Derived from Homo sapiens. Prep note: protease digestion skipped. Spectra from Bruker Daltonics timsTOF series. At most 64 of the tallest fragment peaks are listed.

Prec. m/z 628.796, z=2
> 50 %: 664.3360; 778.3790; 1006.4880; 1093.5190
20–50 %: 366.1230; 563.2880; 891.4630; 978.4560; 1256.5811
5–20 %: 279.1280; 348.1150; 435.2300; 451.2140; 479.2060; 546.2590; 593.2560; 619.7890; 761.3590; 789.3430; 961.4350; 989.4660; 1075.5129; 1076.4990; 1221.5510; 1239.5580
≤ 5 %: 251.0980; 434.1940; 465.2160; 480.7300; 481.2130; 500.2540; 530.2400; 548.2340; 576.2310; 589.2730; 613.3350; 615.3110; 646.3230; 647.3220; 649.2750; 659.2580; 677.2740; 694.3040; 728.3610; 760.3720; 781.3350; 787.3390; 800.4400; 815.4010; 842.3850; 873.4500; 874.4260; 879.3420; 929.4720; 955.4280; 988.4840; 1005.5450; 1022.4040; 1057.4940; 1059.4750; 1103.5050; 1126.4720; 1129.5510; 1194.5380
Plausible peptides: {"YSDLNTQRPY": "99%"}
Elemental formula: C55H81N15O19 | Monoisotopic mass: 1255.5833 Da | Explained intensity: 86% | Backbone bonds with an ion: 9 of 9 | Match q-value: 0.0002 | Neutral mass: 1255.577 Da | Residues whose order the peaks leave open: none
Explained peaks: 251.10 b2 | 279.13 y2 | 348.12 b3-H2O | 366.12 b3 | 435.23 y3 | 451.21 a4 | 479.21 b4 | 480.73 b8-H2O 2+ | 481.21 b8-NH3 2+ | 500.25 internal NTQR | 546.26 y4-NH3 | 563.29 y4 | 576.23 b5-NH3 | 593.26 b5 | 619.79 precursor-H2O 2+ | 646.32 y5-H2O | 647.32 y5-NH3 | 664.34 y5 | 677.27 b6-NH3 | 694.30 b6 | 760.37 y6-H2O | 761.36 y6-NH3 | 778.38 y6 | 873.45 y7-H2O | 874.43 y7-NH3 | 891.46 y7 | 961.44 b8-NH3 | 978.46 b8 | 988.48 y8-H2O | 989.47 y8-NH3 | 1006.49 y8 | 1057.49 b9-H2O | 1075.51 b9 | 1076.50 y9-NH3 | 1093.52 y9 | 1256.58 precursor